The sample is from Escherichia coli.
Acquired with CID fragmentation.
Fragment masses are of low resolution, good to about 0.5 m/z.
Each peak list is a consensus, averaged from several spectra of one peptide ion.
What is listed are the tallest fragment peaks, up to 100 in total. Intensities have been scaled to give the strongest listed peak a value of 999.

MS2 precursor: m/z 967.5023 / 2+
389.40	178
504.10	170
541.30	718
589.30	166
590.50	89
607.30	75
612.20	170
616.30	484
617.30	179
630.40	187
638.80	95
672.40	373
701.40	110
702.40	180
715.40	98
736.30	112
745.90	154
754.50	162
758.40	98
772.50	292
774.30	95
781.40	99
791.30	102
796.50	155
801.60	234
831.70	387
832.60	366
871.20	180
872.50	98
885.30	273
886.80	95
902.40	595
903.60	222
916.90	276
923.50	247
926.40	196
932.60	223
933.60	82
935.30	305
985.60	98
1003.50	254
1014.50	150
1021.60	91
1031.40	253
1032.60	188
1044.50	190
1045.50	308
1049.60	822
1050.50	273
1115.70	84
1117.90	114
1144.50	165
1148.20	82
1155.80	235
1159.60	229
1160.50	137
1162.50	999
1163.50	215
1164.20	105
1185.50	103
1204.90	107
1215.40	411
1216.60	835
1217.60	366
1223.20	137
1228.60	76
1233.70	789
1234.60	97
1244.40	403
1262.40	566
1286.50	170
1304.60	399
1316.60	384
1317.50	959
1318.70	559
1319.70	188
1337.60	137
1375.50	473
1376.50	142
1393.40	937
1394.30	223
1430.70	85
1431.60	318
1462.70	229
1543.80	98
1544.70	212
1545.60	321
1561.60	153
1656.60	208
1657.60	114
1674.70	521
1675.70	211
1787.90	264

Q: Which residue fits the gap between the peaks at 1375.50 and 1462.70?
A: The difference is 87.20, which corresponds to serine (S), residue mass 87.03.

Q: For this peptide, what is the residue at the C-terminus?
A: Lysine (K)

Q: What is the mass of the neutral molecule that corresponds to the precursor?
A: 1932.990 Da, the result of (m/z minus 1.00728) times 2.

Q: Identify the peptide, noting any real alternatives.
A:
- ITDAASAAALM(ox)TEMPAIIK [very high, 99%]

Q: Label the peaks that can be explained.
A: 541.30 -> y5; 672.40 -> y6; 801.60 -> y7; 902.40 -> y8; 1049.60 -> y9; 1162.50 -> y10; 1233.70 -> y11; 1304.60 -> y12; 1375.50 -> y13; 1462.70 -> y14; 630.40 -> b7; 701.40 -> b8; 885.30 -> b10; 1262.40 -> b13; 1393.40 -> b14; 1561.60 -> b16; 1674.70 -> b17; 1787.90 -> b18; 1031.40 -> y9-H2O; 1144.50 -> y10-H2O; 1286.50 -> y12-H2O; 612.20 -> b7-H2O; 1014.50 -> b11-H2O; 1244.40 -> b13-H2O; 1656.60 -> b17-H2O; 903.60 -> y8 M+1; 1032.60 -> y9-H2O M+1; 1050.50 -> y9 M+1; 1163.50 -> y10 M+1; 1234.60 -> y11 M+1; 1376.50 -> y13 M+1; 1394.30 -> b14 M+1; 1657.60 -> b17-H2O M+1; 1675.70 -> b17 M+1